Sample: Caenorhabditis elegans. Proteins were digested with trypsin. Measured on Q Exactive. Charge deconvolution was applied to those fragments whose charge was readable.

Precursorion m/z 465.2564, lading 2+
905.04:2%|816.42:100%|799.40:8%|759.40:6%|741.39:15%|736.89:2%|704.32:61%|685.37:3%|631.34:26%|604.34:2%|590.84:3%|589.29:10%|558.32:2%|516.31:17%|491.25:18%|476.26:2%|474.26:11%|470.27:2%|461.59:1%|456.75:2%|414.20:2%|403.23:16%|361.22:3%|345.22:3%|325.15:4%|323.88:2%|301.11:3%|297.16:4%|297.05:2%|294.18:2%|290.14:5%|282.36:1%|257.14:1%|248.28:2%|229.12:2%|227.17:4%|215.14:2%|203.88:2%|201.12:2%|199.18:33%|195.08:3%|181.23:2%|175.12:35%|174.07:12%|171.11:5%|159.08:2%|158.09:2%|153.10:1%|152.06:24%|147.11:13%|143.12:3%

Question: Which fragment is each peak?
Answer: y1 +R at 175.12; y2 +D at 290.14; y3 +L at 403.23; y4 +I at 516.31; y5 +D at 631.34; y6 +Q at 759.40; y7 +G at 816.42; b2 +IG at 171.11; b4 +QD at 414.20; y1-NH3 at 158.09; y6-H2O at 741.39; y7-NH3 at 799.40; b2-H2O at 153.10; a2 at 143.12; parent-NH3²⁺ at 456.75; IL-CO internal at 199.18; DI-CO internal at 201.12; IL internal at 227.17; DI internal at 229.12; GQD internal at 301.11

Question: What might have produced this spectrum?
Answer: IGQDILDR [99%]

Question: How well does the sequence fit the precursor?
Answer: The mass error is +0.5 ppm, as the calculated m/z is 465.2562.

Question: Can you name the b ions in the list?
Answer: b2 and b4.

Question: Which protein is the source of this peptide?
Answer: ANK_REP_REGION domain-containing protein (CELE_F45F2.10, Q22974), residues 665 to 672.

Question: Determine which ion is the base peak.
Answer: m/z: 816.42 | Ion: y7 | Description: the last 7 residues (GQDILDR), charge 1+